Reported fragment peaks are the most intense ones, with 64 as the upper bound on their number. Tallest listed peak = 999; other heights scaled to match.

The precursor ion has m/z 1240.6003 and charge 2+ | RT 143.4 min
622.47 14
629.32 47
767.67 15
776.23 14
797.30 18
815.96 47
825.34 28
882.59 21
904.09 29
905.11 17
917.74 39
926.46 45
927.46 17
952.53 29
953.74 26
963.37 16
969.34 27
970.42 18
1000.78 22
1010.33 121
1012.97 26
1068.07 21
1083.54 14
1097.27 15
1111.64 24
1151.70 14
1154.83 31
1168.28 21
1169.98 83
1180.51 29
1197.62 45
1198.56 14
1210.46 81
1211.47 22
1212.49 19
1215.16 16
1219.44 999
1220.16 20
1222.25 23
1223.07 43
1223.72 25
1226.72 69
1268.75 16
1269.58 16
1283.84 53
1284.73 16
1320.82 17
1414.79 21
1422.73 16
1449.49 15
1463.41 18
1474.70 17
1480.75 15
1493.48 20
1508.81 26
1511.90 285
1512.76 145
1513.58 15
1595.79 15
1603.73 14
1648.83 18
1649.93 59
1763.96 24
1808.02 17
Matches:
1. (carb)-VGFDIAADHPMGPEASWLEVAPK - 0.80
2. something else - 0.20
Measured neutral mass: 2479.186 Da
Identified fragments: 629.32 = b6-NH3 | 815.96 = y15-H2O++ | 882.59 = y16++ | 952.53 = b9-NH3 | 1000.78 = y9 | 1010.33 = y19++ | 1111.64 = y10-H2O | 1169.98 = y22++ | 1197.62 = b11 | 1198.56 = b11 isotope | 1283.84 = y12 | 1284.73 = y12 isotope | 1414.79 = y13 | 1511.90 = y14 | 1512.76 = y14 isotope | 1763.96 = y16

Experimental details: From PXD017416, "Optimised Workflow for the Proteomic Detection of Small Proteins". Species: Bacillus subtilis subsp. subtilis str. 168. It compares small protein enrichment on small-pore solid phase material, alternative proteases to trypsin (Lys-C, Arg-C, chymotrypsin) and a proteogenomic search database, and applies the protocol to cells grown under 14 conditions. Conditions of this sample: strain: 168 trp+; material: cells; extract: Lys-C digest; method: LTQ Orbitrap Elite, CID. Cleavage enzyme: trypsin. Fragment ions were generated by CID. Low-resolution MS/MS; allow 0.5 m/z on fragment masses.